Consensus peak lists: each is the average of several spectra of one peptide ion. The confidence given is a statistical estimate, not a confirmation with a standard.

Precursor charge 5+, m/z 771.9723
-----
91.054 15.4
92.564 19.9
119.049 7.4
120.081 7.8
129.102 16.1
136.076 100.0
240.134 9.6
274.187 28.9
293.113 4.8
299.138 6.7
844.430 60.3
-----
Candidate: KEIPDEVHVDPYLC[Carbamidomethyl]TYYYEINNQKPPFNDVR
Confidence in the match: tentative
Not ruled out: none found
What each peak is: y2 at 274.187 | y7 at 844.430 | b2-H2O at 240.134 | int(YE) at 293.113 | imm. F at 120.081 | imm. Y at 136.076

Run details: Biological source: Escherichia coli. Peptide fragmentation: HCD.